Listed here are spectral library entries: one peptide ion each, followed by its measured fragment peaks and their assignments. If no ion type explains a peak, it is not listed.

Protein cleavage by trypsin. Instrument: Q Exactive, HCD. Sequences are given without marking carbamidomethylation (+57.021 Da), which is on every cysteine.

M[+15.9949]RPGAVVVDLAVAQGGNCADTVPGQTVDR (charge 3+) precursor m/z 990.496
471.247 [8] (b9^2)
490.266 [5] (y4)
527.789 [6] (b10^2)
563.309 [11] (b11^2)
675.341 [9] (y6)
772.394 [100] (y7)
826.456 [5] (b8)
871.464 [7] (y8)
906.453 [5] (b18^2)
941.489 [8] (b9)
972.504 [8] (y9)
1041.502 [8] (b21-17^2)
1054.562 [5] (b10)
1087.535 [8] (y10)
1125.608 [9] (b11)
1158.573 [7] (y11)
1224.681 [13] (b12)
1295.716 [9] (b13)
1318.610 [5] (y12)
1423.770 [8] (b14)
1546.692 [10] (y15)
1745.788 [4] (y17)
Match probability: 0.90

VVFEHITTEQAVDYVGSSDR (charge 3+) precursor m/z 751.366
171.149 [23] (a2)
175.119 [34] (y1)
199.144 [18] (b2)
464.209 [15] (y4)
521.231 [100] (y5)
592.801 [18] (b10^2)
620.299 [79] (y6)
628.323 [31] (b11^2)
725.399 [16] (b6)
783.361 [42] (y7)
826.448 [15] (b7)
898.388 [93] (y8)
997.456 [34] (y9)
1056.542 [20] (b9)
1068.497 [15] (y10)
1184.595 [16] (b10)
1255.629 [27] (b11)
Match probability: 0.99

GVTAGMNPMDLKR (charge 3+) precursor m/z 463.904
104.053 [12] (imm M)
129.102 [100] (a2)
157.097 [20] (b2)
175.119 [28] (y1)
230.114 [14] (int. TAG)
380.213 [19] (y6^2)
437.234 [14] (y7^2)
531.260 [22] (y9^2)
531.327 [10] (y4)
617.309 [10] (y11^2)
759.416 [48] (y6)
873.464 [14] (y7)
Match probability: 0.99